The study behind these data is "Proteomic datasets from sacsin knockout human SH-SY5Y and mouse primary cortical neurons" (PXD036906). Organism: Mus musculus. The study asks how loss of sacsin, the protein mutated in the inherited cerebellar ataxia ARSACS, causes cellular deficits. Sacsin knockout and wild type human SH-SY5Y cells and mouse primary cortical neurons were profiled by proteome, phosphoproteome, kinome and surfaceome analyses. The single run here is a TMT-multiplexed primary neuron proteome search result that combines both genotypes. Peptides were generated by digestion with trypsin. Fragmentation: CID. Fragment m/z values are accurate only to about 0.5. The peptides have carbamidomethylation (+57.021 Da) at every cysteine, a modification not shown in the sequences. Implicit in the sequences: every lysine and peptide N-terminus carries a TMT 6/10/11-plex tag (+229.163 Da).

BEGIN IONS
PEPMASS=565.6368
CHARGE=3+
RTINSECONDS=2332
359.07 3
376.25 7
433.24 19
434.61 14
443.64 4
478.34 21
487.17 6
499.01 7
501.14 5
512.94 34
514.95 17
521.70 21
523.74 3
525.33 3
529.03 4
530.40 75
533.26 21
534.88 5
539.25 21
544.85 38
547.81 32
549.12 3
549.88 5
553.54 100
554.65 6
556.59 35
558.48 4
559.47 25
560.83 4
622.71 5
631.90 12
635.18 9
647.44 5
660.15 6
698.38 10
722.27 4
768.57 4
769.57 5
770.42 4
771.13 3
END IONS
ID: ASPGGVSTSSSDGK
Reliability: 90%
PTMs: only the fixed ones | Elemental formula: C64[13C]8H121N17[15N]2O27 | Calculated mass: 1693.8888 Da | Matched intensity: 19% | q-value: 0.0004 | From protein: Atrophin-1 (Atn1, O35126) | Species: Mus musculus | Neutral mass: 1693.889 Da | Residues the ladder does not order: A1-V6, S7-S9, S11-D12
Marked peaks: 376.25 -> y(1); 433.24 -> y(2); 434.61 -> b(8)-H2O++; 478.34 -> b(9)-H2O++; 521.70 -> b(10)-H2O++; 631.90 -> b(12)++; 635.18 -> y(4); 698.38 -> b(6); 722.27 -> y(5)